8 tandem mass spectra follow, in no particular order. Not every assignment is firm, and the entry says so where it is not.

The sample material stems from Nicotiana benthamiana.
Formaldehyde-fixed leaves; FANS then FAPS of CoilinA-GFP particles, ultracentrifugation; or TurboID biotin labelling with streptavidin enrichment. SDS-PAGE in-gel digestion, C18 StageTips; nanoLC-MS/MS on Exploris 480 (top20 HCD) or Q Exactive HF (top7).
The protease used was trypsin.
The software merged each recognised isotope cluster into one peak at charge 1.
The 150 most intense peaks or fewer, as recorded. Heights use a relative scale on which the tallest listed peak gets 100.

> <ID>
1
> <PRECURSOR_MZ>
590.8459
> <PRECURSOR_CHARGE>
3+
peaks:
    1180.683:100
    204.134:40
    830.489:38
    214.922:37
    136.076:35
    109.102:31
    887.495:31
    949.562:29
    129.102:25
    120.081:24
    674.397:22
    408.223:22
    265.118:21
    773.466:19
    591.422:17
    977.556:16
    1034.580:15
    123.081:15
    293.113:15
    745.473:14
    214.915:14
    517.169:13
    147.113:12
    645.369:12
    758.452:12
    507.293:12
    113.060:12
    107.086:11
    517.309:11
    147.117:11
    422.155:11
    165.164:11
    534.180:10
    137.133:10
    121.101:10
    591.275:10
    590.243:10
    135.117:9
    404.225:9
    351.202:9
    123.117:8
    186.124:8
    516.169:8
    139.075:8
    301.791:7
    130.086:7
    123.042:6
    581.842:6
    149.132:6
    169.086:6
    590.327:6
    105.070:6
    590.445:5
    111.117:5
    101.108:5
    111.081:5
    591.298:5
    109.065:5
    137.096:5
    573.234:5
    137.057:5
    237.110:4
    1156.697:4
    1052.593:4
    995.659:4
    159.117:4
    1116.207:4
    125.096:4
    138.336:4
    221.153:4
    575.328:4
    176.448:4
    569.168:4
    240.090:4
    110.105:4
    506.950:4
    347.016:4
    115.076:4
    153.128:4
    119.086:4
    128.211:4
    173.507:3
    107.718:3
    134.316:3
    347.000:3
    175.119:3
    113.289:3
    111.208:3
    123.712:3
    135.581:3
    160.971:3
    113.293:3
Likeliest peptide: no confident match

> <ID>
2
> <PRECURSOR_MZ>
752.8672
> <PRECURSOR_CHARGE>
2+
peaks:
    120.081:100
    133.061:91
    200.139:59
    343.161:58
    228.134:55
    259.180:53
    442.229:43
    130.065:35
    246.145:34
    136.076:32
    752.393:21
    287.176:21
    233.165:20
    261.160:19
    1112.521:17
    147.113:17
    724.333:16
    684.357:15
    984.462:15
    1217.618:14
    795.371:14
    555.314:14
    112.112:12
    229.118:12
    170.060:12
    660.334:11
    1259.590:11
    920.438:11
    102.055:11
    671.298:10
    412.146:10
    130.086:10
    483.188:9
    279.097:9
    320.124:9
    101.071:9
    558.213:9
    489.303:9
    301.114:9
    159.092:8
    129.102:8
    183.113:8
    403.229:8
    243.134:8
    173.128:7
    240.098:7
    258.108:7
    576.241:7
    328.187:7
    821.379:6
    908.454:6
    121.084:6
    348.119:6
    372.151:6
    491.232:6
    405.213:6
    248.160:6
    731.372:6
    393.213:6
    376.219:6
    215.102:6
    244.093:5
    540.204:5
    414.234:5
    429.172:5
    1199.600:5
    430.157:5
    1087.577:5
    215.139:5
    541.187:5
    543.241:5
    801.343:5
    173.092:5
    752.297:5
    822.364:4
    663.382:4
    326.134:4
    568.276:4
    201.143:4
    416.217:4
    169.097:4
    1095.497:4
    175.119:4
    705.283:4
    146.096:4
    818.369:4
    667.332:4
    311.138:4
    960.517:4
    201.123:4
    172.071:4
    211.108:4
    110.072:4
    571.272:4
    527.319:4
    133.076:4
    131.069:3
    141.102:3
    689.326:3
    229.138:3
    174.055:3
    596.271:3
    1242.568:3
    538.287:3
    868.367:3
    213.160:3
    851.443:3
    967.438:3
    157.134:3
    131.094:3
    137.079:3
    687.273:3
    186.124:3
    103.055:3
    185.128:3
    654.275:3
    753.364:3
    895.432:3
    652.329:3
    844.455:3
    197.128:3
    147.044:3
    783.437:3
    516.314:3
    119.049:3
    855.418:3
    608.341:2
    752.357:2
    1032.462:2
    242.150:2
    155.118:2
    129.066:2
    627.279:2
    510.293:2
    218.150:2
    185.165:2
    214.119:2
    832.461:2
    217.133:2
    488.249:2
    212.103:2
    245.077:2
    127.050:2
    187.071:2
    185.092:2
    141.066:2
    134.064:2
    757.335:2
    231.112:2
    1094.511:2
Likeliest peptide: none found

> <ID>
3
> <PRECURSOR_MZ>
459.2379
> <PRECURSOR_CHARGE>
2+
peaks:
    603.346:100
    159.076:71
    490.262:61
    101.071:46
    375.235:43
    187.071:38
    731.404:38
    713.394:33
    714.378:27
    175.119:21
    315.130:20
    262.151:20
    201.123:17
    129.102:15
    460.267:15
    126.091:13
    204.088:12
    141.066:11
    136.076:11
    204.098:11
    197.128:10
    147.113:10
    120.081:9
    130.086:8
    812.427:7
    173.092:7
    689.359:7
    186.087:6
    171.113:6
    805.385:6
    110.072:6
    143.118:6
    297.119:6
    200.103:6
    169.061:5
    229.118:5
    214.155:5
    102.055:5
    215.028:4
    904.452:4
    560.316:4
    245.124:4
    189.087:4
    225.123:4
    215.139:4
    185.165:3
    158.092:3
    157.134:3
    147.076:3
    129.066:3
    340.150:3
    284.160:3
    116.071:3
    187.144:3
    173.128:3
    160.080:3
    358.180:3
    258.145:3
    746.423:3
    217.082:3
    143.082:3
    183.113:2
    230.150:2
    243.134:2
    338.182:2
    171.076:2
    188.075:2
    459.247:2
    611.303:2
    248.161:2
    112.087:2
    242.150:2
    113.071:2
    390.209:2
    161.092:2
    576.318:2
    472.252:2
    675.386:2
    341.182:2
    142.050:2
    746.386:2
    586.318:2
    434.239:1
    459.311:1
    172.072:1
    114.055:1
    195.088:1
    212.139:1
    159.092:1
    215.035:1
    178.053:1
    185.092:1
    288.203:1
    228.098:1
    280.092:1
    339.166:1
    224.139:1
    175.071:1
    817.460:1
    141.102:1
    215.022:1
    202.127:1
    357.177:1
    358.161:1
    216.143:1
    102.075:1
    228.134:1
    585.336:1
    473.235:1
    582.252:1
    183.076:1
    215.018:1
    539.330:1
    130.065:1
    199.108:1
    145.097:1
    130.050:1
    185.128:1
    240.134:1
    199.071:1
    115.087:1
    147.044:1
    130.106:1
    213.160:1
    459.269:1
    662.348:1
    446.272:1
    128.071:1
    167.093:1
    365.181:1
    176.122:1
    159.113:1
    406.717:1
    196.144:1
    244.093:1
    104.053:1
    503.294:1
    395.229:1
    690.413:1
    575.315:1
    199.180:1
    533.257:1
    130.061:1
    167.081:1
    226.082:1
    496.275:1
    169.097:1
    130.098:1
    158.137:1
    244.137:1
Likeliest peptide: DAQLDLSR
ID confidence: high
What each peak is: 101.071 imm(Q), 102.075 imm(Q) isotope, 112.087 imm(R-17), 158.092 y1-17, 159.076 a2, 160.080 a2 isotope, 169.061 b2-18, 173.128 int. LS-28, 175.119 y1, 176.122 y1 isotope, 183.113 int. LS-18, 187.071 b2, 188.075 b2 isotope, 200.103 int. AQ, 201.123 int. LS, 202.127 int. LS isotope, 214.155 int. QL-28, 229.118 int. LD, 242.150 int. QL, 245.124 y2-17, 262.151 y2, 297.119 b3-18, 315.130 b3, 357.177 int. QLD, 375.235 y3, 472.252 y4-18, 473.235 y4-17, 490.262 y4, 585.336 y5-18, 586.318 y5-17, 603.346 y5, 713.394 y6-18, 714.378 y6-17, 731.404 y6

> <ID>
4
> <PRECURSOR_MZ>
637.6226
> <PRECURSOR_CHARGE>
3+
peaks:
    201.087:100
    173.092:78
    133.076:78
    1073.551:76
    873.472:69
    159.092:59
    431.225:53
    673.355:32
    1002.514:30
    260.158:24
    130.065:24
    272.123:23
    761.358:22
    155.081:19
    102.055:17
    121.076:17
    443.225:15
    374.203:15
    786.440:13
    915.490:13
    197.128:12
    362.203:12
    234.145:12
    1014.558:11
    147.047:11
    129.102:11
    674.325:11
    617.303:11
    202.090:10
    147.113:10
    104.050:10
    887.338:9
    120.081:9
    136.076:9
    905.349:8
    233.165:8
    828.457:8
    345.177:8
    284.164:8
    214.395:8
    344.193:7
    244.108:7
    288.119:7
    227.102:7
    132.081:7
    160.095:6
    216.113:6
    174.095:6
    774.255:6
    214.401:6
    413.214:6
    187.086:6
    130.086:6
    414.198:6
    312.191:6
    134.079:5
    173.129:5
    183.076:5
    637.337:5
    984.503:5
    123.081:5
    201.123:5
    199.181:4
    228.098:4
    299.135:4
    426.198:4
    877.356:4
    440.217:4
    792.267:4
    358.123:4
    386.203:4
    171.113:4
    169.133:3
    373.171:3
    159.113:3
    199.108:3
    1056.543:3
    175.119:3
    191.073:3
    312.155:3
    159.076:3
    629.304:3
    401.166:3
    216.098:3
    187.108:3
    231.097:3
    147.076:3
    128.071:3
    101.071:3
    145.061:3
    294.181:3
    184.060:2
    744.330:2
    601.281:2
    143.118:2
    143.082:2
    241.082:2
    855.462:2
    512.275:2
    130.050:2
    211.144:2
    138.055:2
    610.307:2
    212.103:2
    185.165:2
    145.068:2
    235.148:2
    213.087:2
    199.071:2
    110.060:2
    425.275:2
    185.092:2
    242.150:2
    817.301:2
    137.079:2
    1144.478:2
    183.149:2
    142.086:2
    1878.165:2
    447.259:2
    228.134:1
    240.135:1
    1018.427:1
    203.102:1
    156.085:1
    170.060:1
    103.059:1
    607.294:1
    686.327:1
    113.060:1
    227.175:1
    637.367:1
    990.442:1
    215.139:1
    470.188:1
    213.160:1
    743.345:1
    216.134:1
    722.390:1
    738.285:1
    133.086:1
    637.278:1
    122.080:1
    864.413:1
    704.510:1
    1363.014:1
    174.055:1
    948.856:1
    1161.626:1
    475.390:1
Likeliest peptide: unassigned

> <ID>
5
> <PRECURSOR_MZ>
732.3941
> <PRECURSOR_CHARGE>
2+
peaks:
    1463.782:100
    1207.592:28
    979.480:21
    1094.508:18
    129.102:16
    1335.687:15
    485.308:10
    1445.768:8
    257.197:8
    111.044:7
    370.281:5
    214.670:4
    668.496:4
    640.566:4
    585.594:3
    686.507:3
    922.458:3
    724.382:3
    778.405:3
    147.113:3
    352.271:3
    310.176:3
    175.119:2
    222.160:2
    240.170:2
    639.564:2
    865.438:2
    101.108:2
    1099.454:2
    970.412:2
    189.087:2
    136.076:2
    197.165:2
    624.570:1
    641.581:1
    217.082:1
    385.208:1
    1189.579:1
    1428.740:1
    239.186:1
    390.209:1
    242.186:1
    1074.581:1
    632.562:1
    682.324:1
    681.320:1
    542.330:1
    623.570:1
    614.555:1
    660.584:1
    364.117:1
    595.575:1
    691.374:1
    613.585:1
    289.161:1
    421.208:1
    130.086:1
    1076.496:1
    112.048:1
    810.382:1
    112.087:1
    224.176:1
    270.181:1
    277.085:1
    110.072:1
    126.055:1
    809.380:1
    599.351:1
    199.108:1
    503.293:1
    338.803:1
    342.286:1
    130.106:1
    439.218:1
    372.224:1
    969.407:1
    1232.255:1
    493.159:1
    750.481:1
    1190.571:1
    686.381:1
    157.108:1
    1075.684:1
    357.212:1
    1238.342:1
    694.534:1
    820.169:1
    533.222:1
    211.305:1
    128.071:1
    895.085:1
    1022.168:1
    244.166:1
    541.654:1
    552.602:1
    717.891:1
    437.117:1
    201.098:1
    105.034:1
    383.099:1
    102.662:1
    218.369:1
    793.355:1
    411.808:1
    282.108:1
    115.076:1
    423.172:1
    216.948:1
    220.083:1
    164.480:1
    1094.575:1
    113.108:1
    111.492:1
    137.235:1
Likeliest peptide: KKLDGGSSSTLTNR
ID confidence: very high
Source protein: Peptide-N4-(N-acetyl-beta- glucosaminyl)asparagine amidase A-like (LOC104220039, A0A1U7W3D8)
What each peak is: 101.108 a1, 112.087 imm(R-17), 157.108 y1-18, 175.119 y1, 189.087 int. ST, 239.186 b2-18, 240.170 b2-17, 242.186 int. KL, 257.197 b2, 289.161 y2, 342.286 a3, 352.271 b3-18, 357.212 int. KLD, 370.281 b3, 390.209 y3, 485.308 b4, 503.293 y4, 542.330 b5, 599.351 b6, 686.381 b7, 691.374 y6, 778.405 y7, 865.438 y8, 922.458 y9, 979.480 y10, 1074.581 b11, 1076.496 y11-18, 1094.508 y11, 1189.579 y12-18, 1207.592 y12, 1335.687 y13, 1463.782 parent

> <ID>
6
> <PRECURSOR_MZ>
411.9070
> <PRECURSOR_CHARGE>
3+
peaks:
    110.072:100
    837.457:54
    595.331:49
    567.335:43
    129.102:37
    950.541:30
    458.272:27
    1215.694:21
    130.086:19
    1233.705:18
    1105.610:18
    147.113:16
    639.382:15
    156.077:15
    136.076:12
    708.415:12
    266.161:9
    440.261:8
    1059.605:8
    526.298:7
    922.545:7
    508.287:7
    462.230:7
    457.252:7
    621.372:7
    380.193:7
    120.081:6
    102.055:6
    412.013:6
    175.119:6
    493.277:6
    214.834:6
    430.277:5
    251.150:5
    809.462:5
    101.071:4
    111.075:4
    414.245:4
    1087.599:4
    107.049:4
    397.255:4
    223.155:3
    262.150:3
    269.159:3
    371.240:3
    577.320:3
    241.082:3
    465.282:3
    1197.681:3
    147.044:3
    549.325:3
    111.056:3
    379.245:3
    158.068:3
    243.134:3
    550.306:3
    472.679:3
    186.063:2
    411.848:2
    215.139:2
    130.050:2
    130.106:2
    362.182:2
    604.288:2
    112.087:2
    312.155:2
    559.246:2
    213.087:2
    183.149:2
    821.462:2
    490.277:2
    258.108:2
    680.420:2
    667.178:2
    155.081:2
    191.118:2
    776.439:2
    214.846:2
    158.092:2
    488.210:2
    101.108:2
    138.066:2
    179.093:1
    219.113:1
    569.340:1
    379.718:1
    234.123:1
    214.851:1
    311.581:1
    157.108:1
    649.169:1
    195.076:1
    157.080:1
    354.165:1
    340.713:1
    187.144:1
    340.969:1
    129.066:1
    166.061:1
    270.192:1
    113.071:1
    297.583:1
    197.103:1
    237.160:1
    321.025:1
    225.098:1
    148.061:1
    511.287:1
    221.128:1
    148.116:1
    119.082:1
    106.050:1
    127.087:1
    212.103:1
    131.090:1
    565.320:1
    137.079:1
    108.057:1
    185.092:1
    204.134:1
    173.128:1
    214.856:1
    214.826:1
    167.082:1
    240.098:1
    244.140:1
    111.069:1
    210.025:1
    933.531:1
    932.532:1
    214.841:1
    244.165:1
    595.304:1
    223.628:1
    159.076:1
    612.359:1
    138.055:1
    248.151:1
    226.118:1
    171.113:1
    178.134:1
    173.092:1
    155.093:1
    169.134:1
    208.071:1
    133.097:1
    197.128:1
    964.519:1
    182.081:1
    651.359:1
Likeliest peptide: RLTSHLELHK
ID confidence: very high
Source protein: Small ribosomal subunit protein uS15c (rps15, Q3C1P7)
What each peak is: 101.108 imm(K), 102.055 imm(E), 110.072 imm(H), 111.075 imm(H) isotope, 112.087 imm(R-17), 127.087 b2-17^2, 129.102 y1-18, 130.086 y1-17, 130.106 y1-18 isotope, 131.090 y1-17 isotope, 147.113 y1, 148.116 y1 isotope, 187.144 int. LT-28, 197.103 int. SH-28, 197.128 int. LT-18, 215.139 int. LT, 221.128 b4-17^2, 223.155 int. HL-28, 225.098 int. SH, 243.134 int. LE, 251.150 int. HL, 266.161 y2-18, 270.192 b2, 362.182 int. HLE-18, 371.240 b3, 379.245 y3-18, 379.718 y6-18^2, 380.193 int. HLE, 397.255 y3, 430.277 a4, 440.261 b4-18, 458.272 b4, 493.277 int. HLEL, 508.287 y4-18, 526.298 y4, 567.335 a5, 577.320 b5-18, 595.331 b5, 621.372 y5-18, 639.382 y5, 680.420 a6, 708.415 b6, 776.439 y6, 809.462 a7, 837.457 b7, 922.545 a8, 932.532 b8-18, 933.531 b8-18 isotope, 950.541 b8, 964.519 y8, 1059.605 a9, 1087.599 b9, 1233.705 parent

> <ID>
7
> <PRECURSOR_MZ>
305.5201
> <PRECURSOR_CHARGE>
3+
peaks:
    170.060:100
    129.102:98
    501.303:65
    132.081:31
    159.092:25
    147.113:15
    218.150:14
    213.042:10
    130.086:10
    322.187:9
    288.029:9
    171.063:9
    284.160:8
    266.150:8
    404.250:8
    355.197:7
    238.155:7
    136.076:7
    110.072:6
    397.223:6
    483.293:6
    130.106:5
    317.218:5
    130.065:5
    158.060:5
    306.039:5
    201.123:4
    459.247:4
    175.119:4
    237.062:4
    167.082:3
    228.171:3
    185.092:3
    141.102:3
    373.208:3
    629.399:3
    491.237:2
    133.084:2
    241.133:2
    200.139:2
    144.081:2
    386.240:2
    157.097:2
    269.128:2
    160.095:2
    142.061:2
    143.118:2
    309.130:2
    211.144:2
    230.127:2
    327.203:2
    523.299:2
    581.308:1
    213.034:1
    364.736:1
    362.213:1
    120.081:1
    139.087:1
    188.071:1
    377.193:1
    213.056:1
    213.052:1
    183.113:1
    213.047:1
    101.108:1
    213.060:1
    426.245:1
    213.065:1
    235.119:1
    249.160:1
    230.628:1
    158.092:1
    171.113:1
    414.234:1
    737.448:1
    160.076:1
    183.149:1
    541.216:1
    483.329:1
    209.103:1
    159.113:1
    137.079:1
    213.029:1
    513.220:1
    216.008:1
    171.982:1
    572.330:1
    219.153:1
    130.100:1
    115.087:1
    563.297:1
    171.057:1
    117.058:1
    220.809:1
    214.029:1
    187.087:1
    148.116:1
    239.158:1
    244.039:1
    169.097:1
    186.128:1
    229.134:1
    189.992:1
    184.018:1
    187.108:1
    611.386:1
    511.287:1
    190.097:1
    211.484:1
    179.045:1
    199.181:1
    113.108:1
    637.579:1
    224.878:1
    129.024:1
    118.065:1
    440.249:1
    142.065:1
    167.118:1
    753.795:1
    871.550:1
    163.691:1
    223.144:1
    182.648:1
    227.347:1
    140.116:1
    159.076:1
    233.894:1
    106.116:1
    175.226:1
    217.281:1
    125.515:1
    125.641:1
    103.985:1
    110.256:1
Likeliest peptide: WVKPSVAK
ID confidence: very high
What each peak is: 101.108 imm(K), 129.102 y1-18, 130.086 y1-17, 147.113 y1, 148.116 y1 isotope, 159.092 imm(W), 159.113 y3^2, 160.095 imm(W) isotope, 200.139 y2-18, 201.123 y2-17, 218.150 y2, 219.153 y2 isotope, 266.150 int. PSV-18, 284.160 int. PSV, 317.218 y3, 355.197 int. PSVA, 364.736 y7^2, 386.240 y4-18, 397.223 b3-17, 404.250 y4, 483.293 y5-18, 501.303 y5, 581.308 b5-17, 611.386 y6-18, 629.399 y6

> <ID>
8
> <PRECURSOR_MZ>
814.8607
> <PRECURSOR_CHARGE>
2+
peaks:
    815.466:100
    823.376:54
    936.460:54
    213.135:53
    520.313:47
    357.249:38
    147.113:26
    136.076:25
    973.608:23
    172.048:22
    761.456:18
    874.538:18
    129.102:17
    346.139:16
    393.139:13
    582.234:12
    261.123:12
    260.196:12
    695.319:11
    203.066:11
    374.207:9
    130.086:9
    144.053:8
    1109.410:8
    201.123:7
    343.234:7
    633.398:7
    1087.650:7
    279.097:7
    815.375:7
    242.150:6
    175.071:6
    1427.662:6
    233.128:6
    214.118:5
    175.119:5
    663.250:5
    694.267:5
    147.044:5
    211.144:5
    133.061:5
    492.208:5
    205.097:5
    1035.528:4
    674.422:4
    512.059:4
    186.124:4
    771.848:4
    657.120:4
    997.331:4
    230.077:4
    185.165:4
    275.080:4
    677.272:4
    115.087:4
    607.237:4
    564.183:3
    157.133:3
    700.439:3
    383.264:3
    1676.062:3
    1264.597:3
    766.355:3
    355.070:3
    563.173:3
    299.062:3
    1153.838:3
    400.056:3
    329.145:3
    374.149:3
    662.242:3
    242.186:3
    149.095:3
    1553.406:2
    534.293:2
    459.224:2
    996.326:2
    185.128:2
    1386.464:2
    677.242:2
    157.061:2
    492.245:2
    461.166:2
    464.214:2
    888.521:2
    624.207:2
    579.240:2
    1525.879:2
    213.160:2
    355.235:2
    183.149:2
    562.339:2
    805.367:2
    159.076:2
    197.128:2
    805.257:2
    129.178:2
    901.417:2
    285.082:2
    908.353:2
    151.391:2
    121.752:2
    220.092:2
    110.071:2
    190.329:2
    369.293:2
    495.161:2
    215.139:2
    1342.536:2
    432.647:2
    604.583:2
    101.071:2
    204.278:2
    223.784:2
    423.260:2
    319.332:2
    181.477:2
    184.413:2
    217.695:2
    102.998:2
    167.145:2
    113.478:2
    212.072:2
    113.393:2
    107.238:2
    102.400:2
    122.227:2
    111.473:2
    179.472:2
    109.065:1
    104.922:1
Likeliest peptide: none found